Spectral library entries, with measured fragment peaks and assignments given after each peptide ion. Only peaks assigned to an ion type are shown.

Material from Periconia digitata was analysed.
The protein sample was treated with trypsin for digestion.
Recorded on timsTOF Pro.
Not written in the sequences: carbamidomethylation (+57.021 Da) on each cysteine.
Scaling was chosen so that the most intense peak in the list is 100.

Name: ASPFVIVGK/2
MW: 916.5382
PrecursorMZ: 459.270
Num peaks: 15
204.13 1 y2
303.20 6 y3
344.19 7 internal PFV
360.22 2 internal FVI
371.72 2 y7-NH3(2+)
414.74 1 y8-H2O(2+)
415.24 1 y8-NH3(2+)
416.28 5 y4
457.27 3 internal PFVI
515.35 27 y5
556.34 4 internal PFVIV
615.34 1 b6
662.42 42 y6
759.47 100 y7
846.51 8 y8
Match probability: 99%

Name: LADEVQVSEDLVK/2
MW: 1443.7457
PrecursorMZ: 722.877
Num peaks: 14
344.14 6 internal DEV
429.20 4 b4
528.26 11 b5
656.32 7 b6
690.36 33 y6
755.38 6 b7
789.43 28 y7
900.45 4 y8-NH3
917.48 51 y8
1016.56 23 y9
1086.49 4 b10
1145.60 12 y10
1260.62 15 y11
1444.74 100 p
Match probability: 99%